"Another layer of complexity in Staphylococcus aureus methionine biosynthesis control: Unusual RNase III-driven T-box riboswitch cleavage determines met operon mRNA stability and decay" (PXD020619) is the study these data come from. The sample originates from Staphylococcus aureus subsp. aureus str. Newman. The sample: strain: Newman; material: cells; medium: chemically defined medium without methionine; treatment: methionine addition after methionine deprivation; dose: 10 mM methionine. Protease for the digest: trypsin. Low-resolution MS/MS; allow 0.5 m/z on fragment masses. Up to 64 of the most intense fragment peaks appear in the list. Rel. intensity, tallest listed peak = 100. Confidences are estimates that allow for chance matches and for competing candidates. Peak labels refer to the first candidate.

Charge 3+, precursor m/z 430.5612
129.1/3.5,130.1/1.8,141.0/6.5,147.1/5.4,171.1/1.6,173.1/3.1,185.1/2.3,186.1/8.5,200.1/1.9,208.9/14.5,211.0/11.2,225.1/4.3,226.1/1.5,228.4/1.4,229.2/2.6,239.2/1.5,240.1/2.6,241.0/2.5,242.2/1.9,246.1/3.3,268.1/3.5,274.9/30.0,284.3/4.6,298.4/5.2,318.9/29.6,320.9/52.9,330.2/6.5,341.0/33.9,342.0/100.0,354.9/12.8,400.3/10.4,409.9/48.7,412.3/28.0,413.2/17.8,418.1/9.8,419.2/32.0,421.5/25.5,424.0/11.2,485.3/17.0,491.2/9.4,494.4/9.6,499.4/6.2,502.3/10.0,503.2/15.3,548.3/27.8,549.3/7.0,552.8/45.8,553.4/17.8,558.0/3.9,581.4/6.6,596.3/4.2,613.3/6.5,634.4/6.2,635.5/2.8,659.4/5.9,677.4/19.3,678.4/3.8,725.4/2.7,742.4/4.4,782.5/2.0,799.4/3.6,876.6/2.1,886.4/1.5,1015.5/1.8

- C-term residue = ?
  Lysine, i.e. K.

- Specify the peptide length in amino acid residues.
  The peptide has 11 residues.

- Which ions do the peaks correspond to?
  y1+ +K 147.1, y4+ +SEK 491.2, y4++ 246.1, y5+ +G 548.3, y5++ 274.9, y6+ +E 677.4, y8+ +AQ 876.6, y9++ +E 503.2, y10++ +V 552.8, b1+ +[+57.0215]-K 186.1, b4+ +VEA 485.3, b5+ +Q 613.3, b6+ +E 742.4, b7+ +G 799.4, b7++ 400.3, b8+ +S 886.4, b9+ +E 1015.5, y1-H2O+ 129.1, y6-H2O+ 659.4, y9-H2O++ 494.4, b2-NH3+ 268.1, y5+ isotope 549.3, y6+ isotope 678.4

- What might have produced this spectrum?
    [+57.0215]-KVEAQEGSEKK, probability 90%

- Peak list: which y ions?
  y1, y4, y5, y6, y8, y9 and y10.

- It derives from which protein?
  Small ribosomal subunit protein uS19 (rpsS, A6QJ88), residues 18 to 28.